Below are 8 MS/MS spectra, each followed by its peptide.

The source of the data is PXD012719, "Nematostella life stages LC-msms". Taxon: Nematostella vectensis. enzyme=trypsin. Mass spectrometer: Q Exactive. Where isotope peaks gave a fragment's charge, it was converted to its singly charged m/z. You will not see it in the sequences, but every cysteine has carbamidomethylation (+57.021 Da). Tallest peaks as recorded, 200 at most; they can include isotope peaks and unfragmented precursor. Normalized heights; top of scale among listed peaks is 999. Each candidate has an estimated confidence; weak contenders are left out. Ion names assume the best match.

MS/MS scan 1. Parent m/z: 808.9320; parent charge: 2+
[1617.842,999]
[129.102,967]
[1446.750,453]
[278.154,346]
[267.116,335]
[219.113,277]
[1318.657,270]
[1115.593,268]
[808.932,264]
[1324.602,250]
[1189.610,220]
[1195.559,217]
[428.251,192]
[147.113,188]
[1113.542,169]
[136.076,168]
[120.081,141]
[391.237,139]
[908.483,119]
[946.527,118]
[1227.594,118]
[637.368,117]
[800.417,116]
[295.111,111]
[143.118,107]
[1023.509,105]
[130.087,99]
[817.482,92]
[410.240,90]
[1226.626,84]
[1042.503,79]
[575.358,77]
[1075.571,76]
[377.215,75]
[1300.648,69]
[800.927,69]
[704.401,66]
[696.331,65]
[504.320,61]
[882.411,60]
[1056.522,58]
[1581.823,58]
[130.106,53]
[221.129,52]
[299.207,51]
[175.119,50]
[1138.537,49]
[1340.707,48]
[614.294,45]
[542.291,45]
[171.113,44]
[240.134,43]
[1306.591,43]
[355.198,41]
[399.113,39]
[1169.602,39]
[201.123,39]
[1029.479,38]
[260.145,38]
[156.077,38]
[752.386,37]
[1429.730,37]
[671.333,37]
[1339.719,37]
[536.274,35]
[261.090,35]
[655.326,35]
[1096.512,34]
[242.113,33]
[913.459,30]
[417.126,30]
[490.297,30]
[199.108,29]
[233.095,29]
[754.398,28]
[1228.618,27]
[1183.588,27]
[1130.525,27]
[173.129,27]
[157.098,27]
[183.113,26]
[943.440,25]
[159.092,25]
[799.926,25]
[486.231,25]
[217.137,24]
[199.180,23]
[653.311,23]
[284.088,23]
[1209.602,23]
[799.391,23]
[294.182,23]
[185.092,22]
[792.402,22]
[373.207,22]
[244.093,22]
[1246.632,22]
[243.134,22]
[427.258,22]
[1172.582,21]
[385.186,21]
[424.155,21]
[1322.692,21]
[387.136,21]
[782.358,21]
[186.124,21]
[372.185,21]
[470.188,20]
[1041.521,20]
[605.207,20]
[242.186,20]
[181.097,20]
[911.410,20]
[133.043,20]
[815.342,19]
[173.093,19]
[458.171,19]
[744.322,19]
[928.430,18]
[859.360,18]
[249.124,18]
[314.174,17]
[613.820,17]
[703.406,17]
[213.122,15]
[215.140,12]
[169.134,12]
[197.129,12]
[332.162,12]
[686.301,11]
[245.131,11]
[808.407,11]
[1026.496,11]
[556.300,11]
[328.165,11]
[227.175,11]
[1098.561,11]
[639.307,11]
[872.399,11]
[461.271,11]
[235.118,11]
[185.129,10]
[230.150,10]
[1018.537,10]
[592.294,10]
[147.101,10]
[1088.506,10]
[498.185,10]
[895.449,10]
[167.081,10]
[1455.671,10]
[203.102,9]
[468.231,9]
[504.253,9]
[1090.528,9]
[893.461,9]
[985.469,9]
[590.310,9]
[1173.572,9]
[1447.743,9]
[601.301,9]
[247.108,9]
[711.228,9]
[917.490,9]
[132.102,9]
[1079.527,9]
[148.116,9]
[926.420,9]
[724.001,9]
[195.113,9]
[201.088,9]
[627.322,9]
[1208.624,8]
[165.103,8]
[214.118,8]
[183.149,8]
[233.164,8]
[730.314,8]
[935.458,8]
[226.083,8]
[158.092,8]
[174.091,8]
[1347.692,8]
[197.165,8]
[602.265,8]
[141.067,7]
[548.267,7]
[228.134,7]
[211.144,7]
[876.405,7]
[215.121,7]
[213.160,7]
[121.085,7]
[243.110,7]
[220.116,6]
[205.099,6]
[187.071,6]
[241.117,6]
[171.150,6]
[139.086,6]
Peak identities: y1 147.113, y2 278.154, y3 391.237, y4 504.320, y5 575.358, y6 704.401, y7 817.482, y8 946.527, y9 1075.571, y10 1189.610, y11 1318.657, y12 1446.750, b2 171.113, b3 299.207, b4 428.251, b5 542.291, b6 671.333, b8 913.459, b9 1042.503, b10 1113.542, b11 1226.626, b11++ 613.820, b12 1339.719, y1-H2O 129.102, y1-NH3 130.087, y2-H2O 260.145, y10-NH3 1172.582, y11-H2O 1300.648, y12-NH3 1429.730, b4-H2O 410.240, b8-H2O 895.449, b10-NH3 1096.512, b10-H2O++ 548.267, b11-H2O 1208.624, b11-NH3 1209.602, b12-NH3 1322.692, a2 143.118, prec-H2O++ 799.926, prec-NH3++ 800.417, prec++ 808.932, internal-KEN 372.185, internal-LEAL 427.258, y1-H2O isotope 130.106, y1 isotope 148.116, y12 isotope 1447.743
Best hit: GLKENEELEALIMK
Match confidence: confident, 99%
Competing matches: none in contention
Calculated monoisotopic mass: 1615.8491 Da; Bond coverage: 12 of 13; Measured neutral mass: 1615.849 Da

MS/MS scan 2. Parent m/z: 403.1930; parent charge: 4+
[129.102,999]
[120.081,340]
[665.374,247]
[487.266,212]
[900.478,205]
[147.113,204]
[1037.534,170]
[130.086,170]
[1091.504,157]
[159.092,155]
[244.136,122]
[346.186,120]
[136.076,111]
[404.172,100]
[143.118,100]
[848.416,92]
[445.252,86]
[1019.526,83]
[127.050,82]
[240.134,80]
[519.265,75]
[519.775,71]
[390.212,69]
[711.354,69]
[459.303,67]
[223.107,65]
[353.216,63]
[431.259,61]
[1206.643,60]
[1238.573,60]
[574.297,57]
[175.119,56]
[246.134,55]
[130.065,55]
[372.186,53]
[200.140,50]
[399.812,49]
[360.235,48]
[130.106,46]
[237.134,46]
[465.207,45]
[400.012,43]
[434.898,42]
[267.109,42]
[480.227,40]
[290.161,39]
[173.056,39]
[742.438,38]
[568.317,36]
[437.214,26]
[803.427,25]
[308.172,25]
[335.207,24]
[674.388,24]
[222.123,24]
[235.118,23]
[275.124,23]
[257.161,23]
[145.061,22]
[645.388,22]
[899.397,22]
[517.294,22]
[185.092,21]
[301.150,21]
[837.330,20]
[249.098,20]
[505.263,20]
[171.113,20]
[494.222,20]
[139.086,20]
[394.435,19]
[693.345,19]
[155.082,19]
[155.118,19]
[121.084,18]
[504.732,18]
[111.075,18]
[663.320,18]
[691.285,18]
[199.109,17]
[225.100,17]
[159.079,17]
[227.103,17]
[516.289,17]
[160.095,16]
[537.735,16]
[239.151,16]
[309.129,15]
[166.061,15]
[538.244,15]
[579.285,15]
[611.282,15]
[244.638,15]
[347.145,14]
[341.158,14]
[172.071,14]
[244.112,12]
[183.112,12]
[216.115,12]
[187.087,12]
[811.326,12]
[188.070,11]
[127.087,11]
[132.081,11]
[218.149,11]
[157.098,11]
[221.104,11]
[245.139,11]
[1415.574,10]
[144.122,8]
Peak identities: y1 147.113, y3 390.212, y4 487.266, y4++ 244.136, y5 574.297, y6 711.354, y7 848.416, y9 1091.504, y10 1238.573, b2 200.140, b3 257.161, b4 372.186, b5 519.265, b8 899.397, y1-H2O 129.102, y1-NH3 130.086, y6-H2O 693.345, y8-H2O++ 480.227, y9-NH3++ 537.735, y10-NH3++ 611.282, b2-NH3 183.112, b3-H2O 239.151, b3-NH3 240.134, b3-H2O++ 120.081, internal-KGD 301.150, imm W 159.092, y1-H2O isotope 130.106, imm W isotope 160.095, y4++ isotope 244.638
Best hit: AKGDFNEHHSPGWK
Match confidence: confident, 99%
Competing matches: none in contention
Calculated monoisotopic mass: 1608.7433 Da; Bond coverage: 10 of 13; Measured neutral mass: 1608.743 Da

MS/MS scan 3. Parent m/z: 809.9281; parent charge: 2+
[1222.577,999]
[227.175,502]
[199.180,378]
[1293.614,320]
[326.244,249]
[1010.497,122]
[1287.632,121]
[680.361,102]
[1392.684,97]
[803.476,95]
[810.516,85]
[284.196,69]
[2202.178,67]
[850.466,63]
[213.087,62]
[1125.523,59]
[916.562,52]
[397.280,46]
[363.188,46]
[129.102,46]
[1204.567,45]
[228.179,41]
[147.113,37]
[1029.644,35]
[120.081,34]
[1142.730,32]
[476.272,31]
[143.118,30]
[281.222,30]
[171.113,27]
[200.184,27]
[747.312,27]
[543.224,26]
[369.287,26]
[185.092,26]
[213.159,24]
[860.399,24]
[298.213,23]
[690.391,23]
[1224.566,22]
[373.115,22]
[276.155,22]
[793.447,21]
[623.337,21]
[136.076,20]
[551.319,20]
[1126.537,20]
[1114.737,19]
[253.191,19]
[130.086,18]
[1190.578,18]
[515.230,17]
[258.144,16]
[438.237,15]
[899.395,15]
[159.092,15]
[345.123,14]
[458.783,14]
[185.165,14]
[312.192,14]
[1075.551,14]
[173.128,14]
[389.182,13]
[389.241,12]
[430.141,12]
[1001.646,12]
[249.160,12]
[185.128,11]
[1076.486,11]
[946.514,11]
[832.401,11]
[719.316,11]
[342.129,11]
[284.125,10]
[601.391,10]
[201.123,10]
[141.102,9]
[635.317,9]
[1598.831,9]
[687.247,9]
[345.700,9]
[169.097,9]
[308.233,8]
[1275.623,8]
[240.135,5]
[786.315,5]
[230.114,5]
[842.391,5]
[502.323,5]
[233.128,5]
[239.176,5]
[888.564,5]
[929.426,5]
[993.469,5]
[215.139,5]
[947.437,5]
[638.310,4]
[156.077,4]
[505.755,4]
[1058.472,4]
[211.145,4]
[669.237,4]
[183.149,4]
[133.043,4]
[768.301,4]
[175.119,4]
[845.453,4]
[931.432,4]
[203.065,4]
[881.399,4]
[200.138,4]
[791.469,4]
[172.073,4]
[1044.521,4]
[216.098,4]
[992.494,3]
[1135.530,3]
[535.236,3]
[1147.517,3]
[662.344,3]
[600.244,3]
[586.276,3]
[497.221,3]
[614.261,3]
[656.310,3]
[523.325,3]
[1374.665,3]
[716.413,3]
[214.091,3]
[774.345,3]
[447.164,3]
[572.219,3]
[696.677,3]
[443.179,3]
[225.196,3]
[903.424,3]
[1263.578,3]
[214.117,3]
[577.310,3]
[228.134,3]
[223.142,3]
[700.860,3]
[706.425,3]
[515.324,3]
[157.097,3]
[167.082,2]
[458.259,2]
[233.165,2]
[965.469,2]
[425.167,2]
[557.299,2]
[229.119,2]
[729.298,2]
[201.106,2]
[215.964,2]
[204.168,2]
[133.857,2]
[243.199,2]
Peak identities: y1 147.113, y2 276.155, y3 363.188, y4 476.272, y5 623.337, y6 680.361, y7 793.447, y8 850.466, y9 1010.497, y9++ 505.755, y10 1125.523, y11 1222.577, y12 1293.614, y13 1392.684, b2 227.175, b3 326.244, b4 397.280, y1-H2O 129.102, y1-NH3 130.086, y2-H2O 258.144, y4-H2O 458.259, y6-H2O 662.344, y9-H2O 992.494, y9-NH3 993.469, y11-H2O 1204.567, y12-H2O++ 638.310, y13-H2O 1374.665, b3-H2O 308.233, a2 199.180, a4 369.287, internal-AP-CO 141.102, internal-VA-CO 143.118, internal-AP 169.097, internal-VA 171.113, internal-LS-CO 173.128, internal-PD-CO 185.092, internal-IV-CO 185.165, internal-LS 201.123, internal-PD 213.087, internal-IV 213.159, internal-GLG 228.134, internal-APD 284.125, internal-IVA 284.196, internal-PDC 373.115, internal-PDCG 430.141, internal-PDCGL 543.224, internal-PDCGLG 600.244, imm F 120.081, imm C(cam) 133.043, a2 isotope 200.184, internal-PD isotope 214.091, b2 isotope 228.179
Best hit: LIVAPDCGLGFLSEK
Match confidence: confident, 99%
Competing matches: none in contention
Calculated monoisotopic mass: 1617.8436 Da; Bond coverage: 13 of 14; Measured neutral mass: 1617.842 Da

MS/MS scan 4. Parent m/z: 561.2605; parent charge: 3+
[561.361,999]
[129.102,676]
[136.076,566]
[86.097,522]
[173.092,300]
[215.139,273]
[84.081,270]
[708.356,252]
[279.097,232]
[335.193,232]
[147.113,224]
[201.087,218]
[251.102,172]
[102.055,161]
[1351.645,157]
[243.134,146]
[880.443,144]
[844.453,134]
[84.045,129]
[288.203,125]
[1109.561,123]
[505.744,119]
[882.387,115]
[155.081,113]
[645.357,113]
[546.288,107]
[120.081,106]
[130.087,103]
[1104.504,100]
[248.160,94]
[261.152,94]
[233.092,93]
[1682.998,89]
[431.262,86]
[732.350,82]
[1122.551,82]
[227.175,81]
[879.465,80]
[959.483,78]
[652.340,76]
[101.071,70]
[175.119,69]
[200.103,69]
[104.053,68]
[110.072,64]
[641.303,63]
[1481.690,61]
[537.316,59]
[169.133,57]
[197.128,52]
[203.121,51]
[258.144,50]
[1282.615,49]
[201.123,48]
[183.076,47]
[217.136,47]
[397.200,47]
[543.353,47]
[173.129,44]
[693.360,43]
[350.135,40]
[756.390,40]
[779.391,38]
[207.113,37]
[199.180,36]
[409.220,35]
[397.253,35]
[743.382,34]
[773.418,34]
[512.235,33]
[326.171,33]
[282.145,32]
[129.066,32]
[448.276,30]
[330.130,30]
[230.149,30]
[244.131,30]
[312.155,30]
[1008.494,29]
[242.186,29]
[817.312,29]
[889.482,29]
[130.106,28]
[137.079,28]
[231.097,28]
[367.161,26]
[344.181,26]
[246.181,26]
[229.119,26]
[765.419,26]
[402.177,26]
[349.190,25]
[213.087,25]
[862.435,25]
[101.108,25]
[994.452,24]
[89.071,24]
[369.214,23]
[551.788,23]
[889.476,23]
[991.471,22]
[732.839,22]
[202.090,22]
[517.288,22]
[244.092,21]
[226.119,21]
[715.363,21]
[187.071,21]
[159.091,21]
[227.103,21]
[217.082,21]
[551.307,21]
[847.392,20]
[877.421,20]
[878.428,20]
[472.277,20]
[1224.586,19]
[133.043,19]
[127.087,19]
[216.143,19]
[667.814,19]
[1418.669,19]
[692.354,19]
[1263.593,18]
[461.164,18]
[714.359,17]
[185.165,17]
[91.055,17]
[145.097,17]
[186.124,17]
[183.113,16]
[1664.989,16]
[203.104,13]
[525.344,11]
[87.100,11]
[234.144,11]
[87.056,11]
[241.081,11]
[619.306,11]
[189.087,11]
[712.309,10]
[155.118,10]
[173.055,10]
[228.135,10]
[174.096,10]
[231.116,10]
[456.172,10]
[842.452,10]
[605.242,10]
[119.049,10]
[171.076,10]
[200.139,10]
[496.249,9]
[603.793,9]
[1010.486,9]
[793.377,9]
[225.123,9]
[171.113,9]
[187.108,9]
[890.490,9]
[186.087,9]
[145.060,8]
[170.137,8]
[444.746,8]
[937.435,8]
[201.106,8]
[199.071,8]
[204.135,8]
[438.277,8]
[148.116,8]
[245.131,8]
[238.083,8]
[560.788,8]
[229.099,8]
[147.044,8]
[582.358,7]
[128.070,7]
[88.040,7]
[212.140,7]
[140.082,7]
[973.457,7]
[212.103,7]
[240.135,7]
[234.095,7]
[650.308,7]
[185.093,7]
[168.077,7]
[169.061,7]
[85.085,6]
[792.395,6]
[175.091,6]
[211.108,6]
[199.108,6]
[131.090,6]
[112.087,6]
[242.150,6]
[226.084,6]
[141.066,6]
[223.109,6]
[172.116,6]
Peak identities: y1 175.119, y3 409.220, y4 537.316, y5 652.340, y6 765.419, y7 879.465, y9 1109.561, y10 1224.586, y11++ 641.303, y13 1481.690, b2 201.087, b3 330.130, y7-NH3 862.435, y8-NH3 991.471, y8-NH3++ 496.249, y10-H2O++ 603.793, y11-H2O 1263.593, y12-H2O++ 667.814, y13-H2O++ 732.350, y13-NH3++ 732.839, b2-H2O 183.076, a2 173.092, internal-AGD 244.092, imm E-H2O 84.045, imm K-NH3 84.081, imm L/I 86.097, imm N 87.056, imm D 88.040, imm K 101.108, imm E 102.055, imm R-NH3 112.087, imm F 120.081, imm K-NH3 isotope 85.085, imm L/I isotope 87.100, a2 isotope 174.096, b2 isotope 202.090
Best hit: AEEAGDTENIDKFSR
Match confidence: confident, 99%
Competing matches: none in contention
Calculated monoisotopic mass: 1680.7591 Da; Bond coverage: 11 of 14; Measured neutral mass: 1680.760 Da

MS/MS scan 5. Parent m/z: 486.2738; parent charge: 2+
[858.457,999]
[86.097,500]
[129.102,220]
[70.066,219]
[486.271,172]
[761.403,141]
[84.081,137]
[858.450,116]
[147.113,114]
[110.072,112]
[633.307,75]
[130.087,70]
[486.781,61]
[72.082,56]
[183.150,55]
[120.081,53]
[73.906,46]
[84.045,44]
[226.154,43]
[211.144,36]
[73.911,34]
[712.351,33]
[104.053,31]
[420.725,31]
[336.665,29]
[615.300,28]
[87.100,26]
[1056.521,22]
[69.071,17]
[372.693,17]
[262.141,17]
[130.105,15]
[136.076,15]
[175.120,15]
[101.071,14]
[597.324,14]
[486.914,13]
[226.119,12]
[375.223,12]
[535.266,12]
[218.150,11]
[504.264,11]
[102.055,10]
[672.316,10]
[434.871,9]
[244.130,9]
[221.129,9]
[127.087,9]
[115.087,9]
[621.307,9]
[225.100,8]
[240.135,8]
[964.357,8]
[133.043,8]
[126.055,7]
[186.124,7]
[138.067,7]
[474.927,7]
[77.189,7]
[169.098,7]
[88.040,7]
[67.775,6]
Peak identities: y1 147.113, y2 262.141, y3 375.223, y4 504.264, y5 633.307, y6 761.403, y7 858.457, b2 211.144, b5 597.324, y1-H2O 129.102, y1-NH3 130.087, y2-H2O 244.130, y5-H2O 615.300, y6-NH3++ 372.693, y7-H2O++ 420.725, a2 183.150, prec++ 486.271, internal-PK 226.154, internal-PKEELD 712.351, imm P 70.066, imm E-H2O 84.045, imm K-NH3 84.081, imm L/I 86.097, imm D 88.040, imm E 102.055, imm L/I isotope 87.100, y1-H2O isotope 130.105
Best hit: IPKEELDK
Match confidence: confident, 99%
Competing matches: none in contention
Calculated monoisotopic mass: 970.5335 Da; Bond coverage: 7 of 7; Measured neutral mass: 970.533 Da

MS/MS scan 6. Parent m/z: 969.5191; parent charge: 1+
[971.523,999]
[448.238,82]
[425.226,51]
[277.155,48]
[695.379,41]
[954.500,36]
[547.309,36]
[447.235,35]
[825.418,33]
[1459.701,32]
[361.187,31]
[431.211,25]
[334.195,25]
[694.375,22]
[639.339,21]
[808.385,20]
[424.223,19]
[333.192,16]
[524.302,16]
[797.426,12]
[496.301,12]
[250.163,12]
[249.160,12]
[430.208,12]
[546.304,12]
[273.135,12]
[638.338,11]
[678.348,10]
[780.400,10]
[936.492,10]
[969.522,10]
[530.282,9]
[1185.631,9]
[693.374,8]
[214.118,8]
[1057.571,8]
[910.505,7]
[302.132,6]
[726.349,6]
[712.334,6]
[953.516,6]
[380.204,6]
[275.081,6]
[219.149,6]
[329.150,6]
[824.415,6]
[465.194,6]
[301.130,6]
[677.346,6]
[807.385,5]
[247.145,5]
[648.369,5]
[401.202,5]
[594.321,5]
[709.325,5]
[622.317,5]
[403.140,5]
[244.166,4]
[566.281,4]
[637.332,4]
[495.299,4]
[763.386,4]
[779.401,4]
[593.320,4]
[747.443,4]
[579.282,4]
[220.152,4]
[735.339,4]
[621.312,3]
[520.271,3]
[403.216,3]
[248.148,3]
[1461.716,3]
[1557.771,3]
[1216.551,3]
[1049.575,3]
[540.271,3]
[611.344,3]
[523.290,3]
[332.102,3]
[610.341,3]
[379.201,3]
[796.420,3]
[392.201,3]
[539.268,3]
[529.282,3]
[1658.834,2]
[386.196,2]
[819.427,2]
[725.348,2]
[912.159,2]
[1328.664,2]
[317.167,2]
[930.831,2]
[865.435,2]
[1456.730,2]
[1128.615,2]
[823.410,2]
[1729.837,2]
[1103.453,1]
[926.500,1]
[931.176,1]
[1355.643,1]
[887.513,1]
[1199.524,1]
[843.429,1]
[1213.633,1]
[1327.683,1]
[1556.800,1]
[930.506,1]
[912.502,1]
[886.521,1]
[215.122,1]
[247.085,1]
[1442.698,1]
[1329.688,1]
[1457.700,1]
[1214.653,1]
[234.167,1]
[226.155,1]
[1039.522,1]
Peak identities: y2 333.192, y3 447.235, y4 546.304, y5 693.374, b2 277.155, b3 424.223, b4 523.290, b5 637.332, b6 823.410, y4-NH3 529.282, a2 249.160, a4 495.299, prec 969.522
Best hit: YIFVNWK
Match confidence: probable, 90%
Competing matches: none in contention
Calculated monoisotopic mass: 968.5120 Da; Bond coverage: 5 of 6; Measured neutral mass: 968.512 Da

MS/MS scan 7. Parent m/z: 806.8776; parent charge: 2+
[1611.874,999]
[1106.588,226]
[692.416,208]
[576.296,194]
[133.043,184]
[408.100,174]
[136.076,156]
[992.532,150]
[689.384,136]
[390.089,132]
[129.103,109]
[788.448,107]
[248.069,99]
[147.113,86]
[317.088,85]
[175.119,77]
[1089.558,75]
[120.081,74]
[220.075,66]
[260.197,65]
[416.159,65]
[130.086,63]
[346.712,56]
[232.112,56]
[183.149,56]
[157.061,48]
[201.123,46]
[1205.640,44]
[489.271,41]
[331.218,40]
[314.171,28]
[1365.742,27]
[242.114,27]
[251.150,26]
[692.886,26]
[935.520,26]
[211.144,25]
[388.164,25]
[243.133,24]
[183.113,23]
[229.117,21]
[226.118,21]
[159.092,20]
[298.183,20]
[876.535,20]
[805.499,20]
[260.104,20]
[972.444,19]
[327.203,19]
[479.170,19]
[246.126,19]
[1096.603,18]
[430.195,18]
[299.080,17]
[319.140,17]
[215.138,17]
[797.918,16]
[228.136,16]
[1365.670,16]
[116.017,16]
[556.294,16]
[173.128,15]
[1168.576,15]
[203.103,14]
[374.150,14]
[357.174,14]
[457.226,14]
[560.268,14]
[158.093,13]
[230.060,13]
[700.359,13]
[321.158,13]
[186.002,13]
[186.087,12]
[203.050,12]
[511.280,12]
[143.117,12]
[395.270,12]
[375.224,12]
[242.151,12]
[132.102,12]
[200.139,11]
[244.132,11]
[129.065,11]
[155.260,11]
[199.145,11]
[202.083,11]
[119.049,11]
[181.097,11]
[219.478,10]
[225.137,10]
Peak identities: y1 147.113, y2 260.197, y3 375.224, y4 489.271, y5 576.296, y6 689.384, y7 788.448, y8 935.520, y9 992.532, y10 1106.588, y11 1205.640, y12 1365.670, b2 248.069, b3 408.100, y1-H2O 129.103, y1-NH3 130.086, y10-NH3 1089.558, b2-H2O 230.060, b3-H2O 390.089, a1 133.043, a2 220.075, internal-LS-CO 173.128, internal-LS-H2O 183.113, internal-LS 201.123, internal-SN 202.083, internal-DL 229.117, internal-CV-CO 232.112, internal-CV 260.104, internal-NGF 319.140, internal-CVN 374.150, internal-LSND 430.195, imm F 120.081
Best hit: CSCVNGFVLSNDLK
Match confidence: confident, 99%
Competing matches: none in contention
Calculated monoisotopic mass: 1611.7385 Da; Bond coverage: 12 of 13; Measured neutral mass: 1611.741 Da

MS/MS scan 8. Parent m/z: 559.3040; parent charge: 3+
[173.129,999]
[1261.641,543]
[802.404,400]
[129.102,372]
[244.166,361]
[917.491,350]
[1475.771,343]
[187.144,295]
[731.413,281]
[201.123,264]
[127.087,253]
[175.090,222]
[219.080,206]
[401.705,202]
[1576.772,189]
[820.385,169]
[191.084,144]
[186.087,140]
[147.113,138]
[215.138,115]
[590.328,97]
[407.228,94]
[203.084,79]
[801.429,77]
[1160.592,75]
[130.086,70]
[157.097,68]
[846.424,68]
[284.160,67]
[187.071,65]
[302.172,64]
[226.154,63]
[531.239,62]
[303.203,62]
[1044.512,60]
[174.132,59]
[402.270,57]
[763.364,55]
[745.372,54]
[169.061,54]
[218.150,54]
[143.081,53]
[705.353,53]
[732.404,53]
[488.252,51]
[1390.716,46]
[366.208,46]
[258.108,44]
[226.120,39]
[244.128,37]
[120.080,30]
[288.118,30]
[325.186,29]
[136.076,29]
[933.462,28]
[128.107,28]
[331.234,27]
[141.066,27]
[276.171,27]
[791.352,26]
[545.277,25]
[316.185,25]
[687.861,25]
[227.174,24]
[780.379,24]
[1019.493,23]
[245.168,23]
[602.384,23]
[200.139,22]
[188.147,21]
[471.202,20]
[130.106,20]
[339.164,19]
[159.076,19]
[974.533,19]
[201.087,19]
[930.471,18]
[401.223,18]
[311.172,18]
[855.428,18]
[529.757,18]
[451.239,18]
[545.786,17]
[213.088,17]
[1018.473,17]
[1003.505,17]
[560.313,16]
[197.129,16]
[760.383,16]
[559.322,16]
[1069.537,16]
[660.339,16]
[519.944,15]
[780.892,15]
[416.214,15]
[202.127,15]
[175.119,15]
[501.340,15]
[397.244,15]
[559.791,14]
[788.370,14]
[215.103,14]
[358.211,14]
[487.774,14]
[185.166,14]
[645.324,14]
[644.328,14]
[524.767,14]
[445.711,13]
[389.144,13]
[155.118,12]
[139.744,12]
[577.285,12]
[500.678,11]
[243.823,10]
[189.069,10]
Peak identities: y1 147.113, y2 244.166, y3 407.228, y6 731.413, y6++ 366.208, y8 974.533, y8++ 487.774, y9++ 545.277, y10 1160.592, y11 1261.641, y12++ 687.861, y13 1475.771, b2 201.123, b3 302.172, y1-H2O 129.102, y1-NH3 130.086, y2-H2O 226.154, b3-H2O 284.160, b4-H2O 397.244, b11-NH3++ 577.285, a2 173.129, internal-AD-CO 159.076, internal-AD 187.071, internal-TI-CO 187.144, internal-TI-H2O 197.129, internal-DP 213.088, internal-TI 215.138, internal-PQ 226.120, internal-DK 244.128, internal-TAD 288.118, internal-TIT 316.185, internal-PQV 325.186, internal-TADK 416.214, internal-PQVY 488.252, imm Y 136.076, y1-H2O isotope 130.106, a2 isotope 174.132, internal-TI-CO isotope 188.147, b2 isotope 202.127, y2 isotope 245.168
Best hit: TVTITADKDPQVYPK
Match confidence: confident, 99%
Competing matches: none in contention
Calculated monoisotopic mass: 1674.8829 Da; Bond coverage: 10 of 14; Measured neutral mass: 1674.890 Da